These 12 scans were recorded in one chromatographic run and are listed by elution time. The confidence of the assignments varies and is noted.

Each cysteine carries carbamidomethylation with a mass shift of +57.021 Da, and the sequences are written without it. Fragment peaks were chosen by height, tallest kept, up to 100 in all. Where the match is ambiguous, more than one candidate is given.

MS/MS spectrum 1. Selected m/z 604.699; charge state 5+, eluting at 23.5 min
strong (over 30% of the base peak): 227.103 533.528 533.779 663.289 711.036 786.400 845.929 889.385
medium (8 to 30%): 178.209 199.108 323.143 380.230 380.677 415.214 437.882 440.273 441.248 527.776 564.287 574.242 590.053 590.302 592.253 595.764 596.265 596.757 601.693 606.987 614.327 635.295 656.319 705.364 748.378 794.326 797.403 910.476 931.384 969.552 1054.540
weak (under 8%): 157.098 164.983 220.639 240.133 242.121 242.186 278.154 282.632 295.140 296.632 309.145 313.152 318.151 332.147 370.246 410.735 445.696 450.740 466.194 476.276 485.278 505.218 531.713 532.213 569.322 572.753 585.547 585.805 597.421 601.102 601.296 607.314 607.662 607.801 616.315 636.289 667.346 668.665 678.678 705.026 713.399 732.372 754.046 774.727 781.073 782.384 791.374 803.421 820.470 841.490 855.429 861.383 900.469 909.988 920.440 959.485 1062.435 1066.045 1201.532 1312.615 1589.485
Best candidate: SRTCSAPEPSQKPPGKPCPGPAYEHRK, 0.99
Modifications: only the fixed ones; Elemental formula: C128H203N41O40S2; Monoisotopic mass: 3018.4552 Da; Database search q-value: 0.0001; Source protein: Properdin (CFP, F7CGG5); Measured neutral mass: 3018.459 Da
Fragment annotation: 199.108 is int. PE-CO, 220.639 is y3^2, 227.103 is int. PE, 295.140 is int. PSQ-H2O, 296.632 is b5^2, 313.152 is int. PSQ, 323.143 is b6-H2O^2, 332.147 is b6^2, 380.230 is int. KPPG, 380.677 is b7^2, 437.882 is y11^3, 440.273 is y3, 441.248 is int. PSQK, 450.740 is y7^2, 505.218 is b4, 527.776 is y9^2, 564.287 is y15^3, 569.322 is y4, 574.242 is b5-H2O, 592.253 is b5, 601.102 is precursor-H2O^5, 601.296 is precursor-NH3^5, 606.987 is y16^3, 607.801 is y10^2, 635.295 is a6, 656.319 is y11^2, 663.289 is b6, 667.346 is int. PEPSQK, 678.678 is y18^3, 711.036 is y19^3, 732.372 is y5, 754.046 is y20^3, 786.400 is y21^3, 797.403 is y14^2, 803.421 is y6, 845.929 is y15^2, 889.385 is b8, 900.469 is y7, 909.988 is y16^2, 1054.540 is y9, 1066.045 is y19^2, 1201.532 is b11, 1312.615 is b12-NH3

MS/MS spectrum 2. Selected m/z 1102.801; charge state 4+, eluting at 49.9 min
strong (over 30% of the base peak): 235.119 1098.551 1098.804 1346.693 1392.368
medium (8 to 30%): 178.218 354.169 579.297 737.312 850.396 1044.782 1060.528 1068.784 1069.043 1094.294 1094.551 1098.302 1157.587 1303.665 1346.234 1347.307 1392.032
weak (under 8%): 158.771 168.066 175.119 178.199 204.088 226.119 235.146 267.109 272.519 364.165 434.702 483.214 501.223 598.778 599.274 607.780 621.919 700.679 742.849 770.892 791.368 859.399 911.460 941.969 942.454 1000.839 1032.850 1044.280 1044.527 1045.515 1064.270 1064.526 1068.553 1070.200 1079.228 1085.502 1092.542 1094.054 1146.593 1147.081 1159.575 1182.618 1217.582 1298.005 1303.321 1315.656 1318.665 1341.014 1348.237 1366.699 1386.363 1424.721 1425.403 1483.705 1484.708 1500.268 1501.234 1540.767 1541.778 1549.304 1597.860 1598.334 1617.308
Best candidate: HPHEPHEHGRPPPPDKRDHLHGPPLPQGTPPLLPMSCSR, 0.90
Modifications: only the fixed ones; Elemental formula: C193H295N63O53S2; Monoisotopic mass: 4407.1767 Da; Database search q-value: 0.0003; Measured neutral mass: 4407.175 Da
Fragment annotation: 175.119 is y1, 226.119 is int. PQ, 235.119 is b2, 267.109 is int. HE, 354.169 is b3-H2O, 364.165 is int. PHE, 483.214 is b4-H2O, 501.223 is b4, 579.297 is y10^2, 598.778 is b10-H2O^2, 599.274 is b10-NH3^2, 607.780 is b10^2, 737.312 is y6, 770.892 is y14^2, 850.396 is y7, 859.399 is b15^2, 1000.839 is y27^3, 1044.280 is y37^4, 1044.527 is y37^4 iso1, 1044.782 is y37^4 iso2, 1060.528 is y9, 1069.043 is y20-H2O^2, 1098.302 is precursor-H2O^4, 1098.551 is precursor-NH3^4, 1098.804 is precursor-NH3^4 iso1, 1146.593 is y21^2, 1157.587 is y10, 1303.321 is y35^3, 1303.665 is y35^3 iso1, 1315.656 is y12, 1392.032 is y37^3, 1392.368 is y37^3 iso1, 1540.767 is y14, 1541.778 is y14 iso1, 1549.304 is y28^2, 1617.308 is b29-H2O^2

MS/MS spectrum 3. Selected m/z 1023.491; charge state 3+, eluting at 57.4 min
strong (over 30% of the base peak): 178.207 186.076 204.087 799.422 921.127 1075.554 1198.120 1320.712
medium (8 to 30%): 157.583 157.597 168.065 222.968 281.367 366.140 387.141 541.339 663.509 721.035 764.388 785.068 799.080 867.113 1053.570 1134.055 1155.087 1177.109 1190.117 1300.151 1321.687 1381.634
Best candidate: unidentified
Measured neutral mass: 3067.451 Da

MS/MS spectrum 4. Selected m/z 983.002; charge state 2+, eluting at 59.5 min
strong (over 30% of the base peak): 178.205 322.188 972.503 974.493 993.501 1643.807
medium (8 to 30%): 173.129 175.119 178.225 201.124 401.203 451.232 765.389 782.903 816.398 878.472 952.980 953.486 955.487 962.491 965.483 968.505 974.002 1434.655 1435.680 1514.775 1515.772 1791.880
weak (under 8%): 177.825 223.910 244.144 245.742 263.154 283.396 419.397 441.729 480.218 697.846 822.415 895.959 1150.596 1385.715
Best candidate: SLAELGGHLDRHVEEFR, 0.99
Modifications: none; Elemental formula: C85H133N27O27; Monoisotopic mass: 1963.9864 Da; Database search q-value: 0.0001; Measured neutral mass: 1963.989 Da
Fragment annotation: 173.129 is a2, 175.119 is y1, 201.124 is b2, 322.188 is y2, 401.203 is b4, 451.232 is y3, 697.846 is y11^2, 765.389 is b8, 782.903 is y13^2, 816.398 is y6, 822.415 is b15^2, 878.472 is b9, 955.487 is y7-NH3, 972.503 is y7, 974.002 is precursor-H2O^2, 974.493 is precursor-NH3^2, 993.501 is b10, 1385.715 is b13, 1514.775 is b14, 1515.772 is b14 iso1, 1643.807 is b15

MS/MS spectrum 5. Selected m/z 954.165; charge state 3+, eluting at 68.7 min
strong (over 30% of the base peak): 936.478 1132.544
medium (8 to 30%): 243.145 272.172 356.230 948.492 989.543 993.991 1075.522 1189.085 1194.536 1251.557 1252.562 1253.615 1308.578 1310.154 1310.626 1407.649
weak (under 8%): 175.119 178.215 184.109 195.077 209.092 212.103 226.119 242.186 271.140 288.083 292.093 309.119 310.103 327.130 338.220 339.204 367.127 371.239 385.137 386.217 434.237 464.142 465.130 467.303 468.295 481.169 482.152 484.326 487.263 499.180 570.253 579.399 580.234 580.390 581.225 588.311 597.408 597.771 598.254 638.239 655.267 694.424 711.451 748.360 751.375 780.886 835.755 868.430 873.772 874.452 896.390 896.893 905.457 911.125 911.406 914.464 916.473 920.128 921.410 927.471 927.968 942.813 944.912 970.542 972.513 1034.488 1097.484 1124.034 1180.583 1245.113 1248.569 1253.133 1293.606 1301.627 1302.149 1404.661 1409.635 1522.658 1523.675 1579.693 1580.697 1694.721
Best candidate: LKNKLNYDPTIRPICLPCTEGTTR, 0.99
Modifications: only the fixed ones; Elemental formula: C123H206N36O38S2; Monoisotopic mass: 2859.4735 Da; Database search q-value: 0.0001; Measured neutral mass: 2859.473 Da
Fragment annotation: 175.119 is y1, 242.186 is b2, 243.145 is int. KN, 338.220 is b3-H2O, 339.204 is b3-NH3, 356.230 is b3, 371.239 is int. KNK, 434.237 is y4, 467.303 is b4-NH3, 468.295 is int. PTIR, 484.326 is b4, 579.399 is b5-H2O, 597.408 is b5, 597.771 is y10^2, 694.424 is b6-NH3, 711.451 is b6, 780.886 is y13^2, 835.755 is y21^3, 873.772 is y22^3, 916.473 is y23^3, 921.410 is y8, 927.471 is y16-H2O^2, 927.968 is y16-NH3^2, 936.478 is y16^2, 948.492 is precursor-NH3^3, 970.542 is b16^2, 972.513 is b8-NH3, 989.543 is b8, 993.991 is y17^2, 1034.488 is y9, 1075.522 is y18^2, 1124.034 is y19-NH3^2, 1132.544 is y19^2, 1180.583 is y20-NH3^2, 1189.085 is y20^2, 1253.133 is y21^2, 1310.154 is y22^2, 1404.661 is y12
Probable co-eluting peptide: NPDGDVGGPWCYTTNPR (2+), giving 212.103 is b2, 272.172 is y2, 327.130 is b3, 386.217 is y3, 487.263 is y4, 499.180 is b5, 588.311 is y5, 655.267 is b7, 751.375 is y6, 911.406 is y7, 1097.484 is y8, 1194.536 is y9, 1251.557 is y10, 1308.578 is y11, 1407.649 is y12, 1579.693 is y14, 1694.721 is y15

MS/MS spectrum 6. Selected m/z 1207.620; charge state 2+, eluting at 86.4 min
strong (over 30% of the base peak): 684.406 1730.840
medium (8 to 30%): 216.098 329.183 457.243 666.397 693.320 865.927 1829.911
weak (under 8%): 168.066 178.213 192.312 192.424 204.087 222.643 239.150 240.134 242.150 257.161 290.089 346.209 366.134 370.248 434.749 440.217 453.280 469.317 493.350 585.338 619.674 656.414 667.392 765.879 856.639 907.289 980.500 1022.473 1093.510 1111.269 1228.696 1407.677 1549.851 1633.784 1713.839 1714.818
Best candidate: SQLQKVPPEWKALTDMQQMR, 0.99
Modifications: none; Elemental formula: C105H172N30O31S2; Monoisotopic mass: 2413.2246 Da; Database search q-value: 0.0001; Measured neutral mass: 2413.225 Da
Fragment annotation: 216.098 is b2, 242.150 is int. QL, 257.161 is int. QK, 329.183 is b3, 370.248 is int. LQK, 440.217 is b4-NH3, 453.280 is int. QKVP, 457.243 is b4, 469.317 is int. LQKV, 585.338 is b5, 656.414 is a6, 666.397 is b6-H2O, 684.406 is b6, 693.320 is y5, 865.927 is y14^2, 1022.473 is y8, 1093.510 is y9, 1407.677 is y11, 1633.784 is y13, 1730.840 is y14, 1829.911 is y15

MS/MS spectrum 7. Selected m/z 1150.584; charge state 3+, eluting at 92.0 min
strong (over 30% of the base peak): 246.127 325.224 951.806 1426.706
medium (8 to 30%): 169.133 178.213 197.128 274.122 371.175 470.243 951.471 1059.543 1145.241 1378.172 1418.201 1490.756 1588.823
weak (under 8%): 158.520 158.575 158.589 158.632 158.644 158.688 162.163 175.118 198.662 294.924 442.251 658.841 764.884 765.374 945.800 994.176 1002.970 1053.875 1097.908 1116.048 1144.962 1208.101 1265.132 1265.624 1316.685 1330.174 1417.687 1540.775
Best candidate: CLPVKPPENGKIISGAMEPDREYYFGQVVR, 0.90
Modifications: only the fixed ones; Elemental formula: C154H241N41O45S2; Monoisotopic mass: 3448.7272 Da; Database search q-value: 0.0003; Source protein: Complement factor H (CFH, H9H3P6); Measured neutral mass: 3448.730 Da
Fragment annotation: 169.133 is int. PV-CO, 175.118 is y1, 197.128 is int. PV, 246.127 is a2, 274.122 is b2, 325.224 is int. PVK, 371.175 is b3, 442.251 is a4, 470.243 is b4, 658.841 is y10^2, 764.884 is y12^2, 1059.543 is y28^3, 1208.101 is y21^2, 1265.132 is y22^2, 1265.624 is y22^2 iso1, 1316.685 is y10, 1378.172 is y24^2, 1417.687 is y25-H2O^2, 1418.201 is y25-NH3^2, 1426.706 is y25^2, 1490.756 is y26^2, 1588.823 is y28^2

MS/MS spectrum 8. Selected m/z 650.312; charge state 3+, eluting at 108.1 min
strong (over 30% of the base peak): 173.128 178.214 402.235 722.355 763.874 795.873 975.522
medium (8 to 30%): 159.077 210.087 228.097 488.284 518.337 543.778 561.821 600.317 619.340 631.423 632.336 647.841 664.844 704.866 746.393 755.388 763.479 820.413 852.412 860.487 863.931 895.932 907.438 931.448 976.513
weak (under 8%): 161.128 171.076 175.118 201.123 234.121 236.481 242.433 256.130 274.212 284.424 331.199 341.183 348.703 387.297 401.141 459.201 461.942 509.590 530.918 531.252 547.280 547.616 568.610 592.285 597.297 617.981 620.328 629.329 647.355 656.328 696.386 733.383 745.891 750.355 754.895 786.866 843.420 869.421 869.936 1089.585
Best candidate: ASSIM(+15.99)DELFQDRFFAR, 0.99
Modifications: oxidation on M5; Elemental formula: C86H129N23O27S; Monoisotopic mass: 1947.9149 Da; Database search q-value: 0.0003; Source protein: Clusterin (CLU, A0A5F7ZJ02); Measured neutral mass: 1947.914 Da
Fragment annotation: 159.077 is b2, 175.118 is y1, 228.097 is b3-H2O, 341.183 is b4-H2O, 348.703 is y5^2, 543.778 is y8^2, 568.610 is y13^3, 600.317 is y9^2, 656.328 is y10-NH3^2, 664.844 is y10^2, 696.386 is y5, 722.355 is y11^2, 763.874 is y12-CH4SO^2, 786.866 is y12-H2O^2, 795.873 is y12^2, 820.413 is y13-CH4SO^2, 843.420 is y13-H2O^2, 852.412 is y13^2, 863.931 is y14-CH4SO^2, 895.932 is y14^2

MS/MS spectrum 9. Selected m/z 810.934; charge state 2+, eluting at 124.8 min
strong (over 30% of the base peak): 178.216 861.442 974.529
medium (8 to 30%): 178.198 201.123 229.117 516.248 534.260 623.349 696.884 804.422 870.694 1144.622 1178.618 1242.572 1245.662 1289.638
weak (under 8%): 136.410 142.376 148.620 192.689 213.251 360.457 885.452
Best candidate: DIFTGLIGPMKICR, 0.99
Modifications: only the fixed ones; Elemental formula: C72H121N19O19S2; Monoisotopic mass: 1619.8528 Da; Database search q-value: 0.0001; Measured neutral mass: 1619.853 Da
Fragment annotation: 201.123 is a2, 229.117 is b2, 516.248 is b5-H2O, 534.260 is b5, 623.349 is y11^2, 696.884 is y12^2, 804.422 is y6, 861.442 is y7, 974.529 is y8, 1144.622 is y10, 1245.662 is y11

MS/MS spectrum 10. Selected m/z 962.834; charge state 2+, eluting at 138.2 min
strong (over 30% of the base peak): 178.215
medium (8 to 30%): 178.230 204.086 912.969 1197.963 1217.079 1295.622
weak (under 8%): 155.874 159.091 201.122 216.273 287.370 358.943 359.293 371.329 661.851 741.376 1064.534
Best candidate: unassigned
Measured neutral mass: 1923.653 Da

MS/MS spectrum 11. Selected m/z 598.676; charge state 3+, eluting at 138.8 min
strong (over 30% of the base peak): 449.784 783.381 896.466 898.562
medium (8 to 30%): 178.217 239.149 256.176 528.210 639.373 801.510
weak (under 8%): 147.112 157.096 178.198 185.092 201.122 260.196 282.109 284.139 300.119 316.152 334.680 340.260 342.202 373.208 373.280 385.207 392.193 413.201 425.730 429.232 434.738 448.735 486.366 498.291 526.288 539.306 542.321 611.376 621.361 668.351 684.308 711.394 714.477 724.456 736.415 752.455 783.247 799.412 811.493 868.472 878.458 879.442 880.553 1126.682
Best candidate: VRPWEDLPSDLLLLK, 0.99
Modifications: none; Elemental formula: C84H136N20O23; Monoisotopic mass: 1793.0087 Da; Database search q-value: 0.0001; Measured neutral mass: 1793.006 Da
Fragment annotation: 147.112 is y1, 157.096 is int. PS-CO, 185.092 is int. PS, 239.149 is b2-NH3, 256.176 is b2, 260.196 is y2, 282.109 is int. PSD-H2O, 284.139 is int. PW, 300.119 is int. PSD, 316.152 is int. SDL, 334.680 is b5^2, 340.260 is int. LLL, 342.202 is int. DLL, 373.280 is y3, 392.193 is b6^2, 413.201 is int. DLPS, 429.232 is int. SDLL, 448.735 is b7^2, 449.784 is y8^2, 486.366 is y4, 526.288 is int. PSDLL, 528.210 is int. PWED, 539.306 is b4, 639.373 is int. PSDLLL, 668.351 is b5, 714.477 is y6, 783.381 is b6, 801.510 is y7, 868.472 is a7, 878.458 is b7-H2O, 879.442 is b7-NH3, 880.553 is y8-H2O, 896.466 is b7, 898.562 is y8, 1126.682 is y10

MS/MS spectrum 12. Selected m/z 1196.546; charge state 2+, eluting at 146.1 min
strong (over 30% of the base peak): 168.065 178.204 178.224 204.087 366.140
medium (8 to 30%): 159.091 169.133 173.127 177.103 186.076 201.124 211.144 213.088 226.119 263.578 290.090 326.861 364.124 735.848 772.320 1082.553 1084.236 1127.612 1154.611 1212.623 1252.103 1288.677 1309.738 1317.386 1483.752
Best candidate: unassigned
Measured neutral mass: 2391.077 Da

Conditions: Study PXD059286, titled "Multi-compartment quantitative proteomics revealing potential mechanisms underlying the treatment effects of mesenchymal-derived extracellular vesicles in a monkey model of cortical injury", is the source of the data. Species sampled: Macaca mulatta. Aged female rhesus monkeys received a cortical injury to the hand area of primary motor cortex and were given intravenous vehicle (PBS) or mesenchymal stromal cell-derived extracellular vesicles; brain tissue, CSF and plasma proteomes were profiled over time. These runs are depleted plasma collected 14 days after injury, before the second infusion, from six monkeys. The sample: material: depleted plasma; health: cortical injury of primary motor cortex; time: 14 days after injury (before second infusion). For digestion, trypsin was used. Instrument used: Orbitrap Fusion Lumos. Fragmentation used: HCD.